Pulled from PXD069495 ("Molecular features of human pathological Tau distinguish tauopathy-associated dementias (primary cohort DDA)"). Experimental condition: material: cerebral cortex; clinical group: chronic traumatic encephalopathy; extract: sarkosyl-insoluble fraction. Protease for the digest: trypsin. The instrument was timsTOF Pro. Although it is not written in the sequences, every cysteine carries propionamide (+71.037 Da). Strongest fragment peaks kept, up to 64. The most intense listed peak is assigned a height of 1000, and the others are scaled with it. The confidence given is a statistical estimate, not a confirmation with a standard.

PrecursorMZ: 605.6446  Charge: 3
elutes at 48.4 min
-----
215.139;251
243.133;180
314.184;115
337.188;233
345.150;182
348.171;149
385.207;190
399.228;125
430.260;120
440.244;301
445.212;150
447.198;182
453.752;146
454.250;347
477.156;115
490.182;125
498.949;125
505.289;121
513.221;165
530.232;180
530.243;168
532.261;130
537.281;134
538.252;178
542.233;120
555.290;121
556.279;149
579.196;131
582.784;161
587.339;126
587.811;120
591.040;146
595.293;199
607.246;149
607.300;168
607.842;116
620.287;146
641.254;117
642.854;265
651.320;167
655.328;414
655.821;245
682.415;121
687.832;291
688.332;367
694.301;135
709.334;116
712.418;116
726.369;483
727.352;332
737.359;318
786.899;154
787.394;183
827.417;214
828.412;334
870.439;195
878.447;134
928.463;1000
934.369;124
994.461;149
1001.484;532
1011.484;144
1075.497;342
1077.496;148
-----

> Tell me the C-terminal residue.
Arginine, R.

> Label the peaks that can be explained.
928.463: y8, 726.369: y6, 655.328: y5, 688.332: y12^2+ 13C, 1075.497: y9, 737.359: y13^2+, 440.244: y3, 687.832: y12^2+, 215.139: a2, 827.417: y7, 385.207: int(VVDA), 787.394: y14^2+ 13C, 243.133: b2, 538.252: y9^2+, 786.899: y14^2+, 399.228: int(VDAI), 709.334: y6-NH3

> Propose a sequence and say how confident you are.
IEVVDAIM[+15.9949]TTAQSHQR
ID confidence: secure

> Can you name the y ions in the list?
y3, y5, y6, y7, y8, y9, y12, y13 and y14.

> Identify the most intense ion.
Peak m/z 928.463 -> y8: the last 8 residues (TTAQSHQR), charge 1+.